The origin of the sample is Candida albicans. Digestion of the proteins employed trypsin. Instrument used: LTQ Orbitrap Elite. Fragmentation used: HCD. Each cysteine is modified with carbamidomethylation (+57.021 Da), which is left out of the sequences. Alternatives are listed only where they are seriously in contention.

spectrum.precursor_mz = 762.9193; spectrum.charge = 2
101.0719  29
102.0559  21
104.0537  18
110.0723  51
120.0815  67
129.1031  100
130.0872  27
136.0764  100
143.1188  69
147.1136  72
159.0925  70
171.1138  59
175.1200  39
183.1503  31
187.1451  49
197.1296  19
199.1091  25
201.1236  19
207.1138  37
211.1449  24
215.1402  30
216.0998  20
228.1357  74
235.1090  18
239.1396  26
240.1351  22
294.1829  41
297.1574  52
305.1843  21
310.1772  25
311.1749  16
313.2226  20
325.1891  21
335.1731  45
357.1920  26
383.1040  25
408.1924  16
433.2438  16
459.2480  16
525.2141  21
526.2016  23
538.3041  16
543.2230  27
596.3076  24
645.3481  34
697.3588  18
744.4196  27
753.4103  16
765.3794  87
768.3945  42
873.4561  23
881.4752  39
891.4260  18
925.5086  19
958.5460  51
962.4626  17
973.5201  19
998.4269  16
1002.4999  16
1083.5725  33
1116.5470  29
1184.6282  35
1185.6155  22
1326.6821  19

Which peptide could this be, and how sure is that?
GLGLTGTTASSLTAFK 99%

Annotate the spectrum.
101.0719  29 [?]
102.0559  21 [?]
104.0537  18 [?]
110.0723  51 [?]
120.0815  67 [imm. F]
129.1031  100 [y1-H2O]
130.0872  27 [y1-NH3]
136.0764  100 [?]
143.1188  69 [a2]
147.1136  72 [y1]
159.0925  70 [?]
171.1138  59 [b2]
175.1200  39 [?]
183.1503  31 [?]
187.1451  49 [?]
197.1296  19 [?]
199.1091  25 [?]
201.1236  19 [?]
207.1138  37 [?]
211.1449  24 [?]
215.1402  30 [?]
216.0998  20 [?]
228.1357  74 [b3]
235.1090  18 [?]
239.1396  26 [?]
240.1351  22 [?]
294.1829  41 [y2]
297.1574  52 [?]
305.1843  21 [?]
310.1772  25 [?]
311.1749  16 [?]
313.2226  20 [?]
325.1891  21 [?]
335.1731  45 [?]
357.1920  26 [?]
383.1040  25 [?]
408.1924  16 [?]
433.2438  16 [LTAF internal]
459.2480  16 [?]
525.2141  21 [?]
526.2016  23 [?]
538.3041  16 [?]
543.2230  27 [?]
596.3076  24 [?]
645.3481  34 [?]
697.3588  18 [?]
744.4196  27 [?]
753.4103  16 [?]
765.3794  87 [?]
768.3945  42 [?]
873.4561  23 [?]
881.4752  39 [?]
891.4260  18 [?]
925.5086  19 [y9]
958.5460  51 [?]
962.4626  17 [?]
973.5201  19 [?]
998.4269  16 [?]
1002.4999  16 [?]
1083.5725  33 [y11]
1116.5470  29 [?]
1184.6282  35 [y12]
1185.6155  22 [?]
1326.6821  19 [?]